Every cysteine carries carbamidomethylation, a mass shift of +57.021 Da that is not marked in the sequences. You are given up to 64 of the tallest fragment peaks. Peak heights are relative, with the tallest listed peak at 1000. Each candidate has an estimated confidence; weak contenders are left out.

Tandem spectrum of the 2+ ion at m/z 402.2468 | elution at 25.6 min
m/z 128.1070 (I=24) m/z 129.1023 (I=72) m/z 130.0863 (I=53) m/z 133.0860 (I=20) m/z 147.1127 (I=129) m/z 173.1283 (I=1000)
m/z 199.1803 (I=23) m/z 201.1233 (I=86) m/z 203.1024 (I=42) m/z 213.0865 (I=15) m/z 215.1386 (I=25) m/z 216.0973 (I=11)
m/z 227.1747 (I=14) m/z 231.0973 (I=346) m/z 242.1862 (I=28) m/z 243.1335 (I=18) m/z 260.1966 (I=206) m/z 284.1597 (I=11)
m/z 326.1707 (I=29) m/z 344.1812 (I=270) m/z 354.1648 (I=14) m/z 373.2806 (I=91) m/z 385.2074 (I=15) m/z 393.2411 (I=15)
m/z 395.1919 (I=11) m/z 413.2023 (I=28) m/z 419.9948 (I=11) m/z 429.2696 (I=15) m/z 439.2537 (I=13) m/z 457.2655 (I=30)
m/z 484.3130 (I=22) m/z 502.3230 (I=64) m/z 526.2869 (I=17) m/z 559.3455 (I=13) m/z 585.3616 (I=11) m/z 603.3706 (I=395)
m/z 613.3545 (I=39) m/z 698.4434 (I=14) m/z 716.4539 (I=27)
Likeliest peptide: SLTEILK
ID confidence: 99%
Lower-ranked matches: none in contention
Modified residues: none
Explained intensity: 94%
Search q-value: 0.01
Order not fixed by the main ion series: none
Peak identities:
129.1023	y1-H2O
130.0863	y1-NH3
147.1127	y1
173.1283	a2
199.1803	internal-IL-CO
201.1233	b2
203.1024	internal-TE-CO
213.0865	internal-TE-H2O
215.1386	internal-LT
227.1747	internal-IL
231.0973	internal-TE
242.1862	y2-H2O
243.1335	internal-EI
260.1966	y2
284.1597	b3-H2O
326.1707	internal-LTE-H2O
344.1812	internal-LTE
373.2806	y3
393.2411	parent-H2O++
413.2023	b4-H2O
457.2655	internal-LTEI
484.3130	y4-H2O
502.3230	y4
526.2869	b5-H2O
585.3616	y5-H2O
603.3706	y5
698.4434	y6-H2O
716.4539	y6

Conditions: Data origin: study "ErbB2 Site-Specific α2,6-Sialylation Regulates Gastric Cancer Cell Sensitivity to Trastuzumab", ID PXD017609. The sample derives from Homo sapiens. Proteolysis: trypsin. Instrument: Orbitrap Fusion (fragmentation by HCD).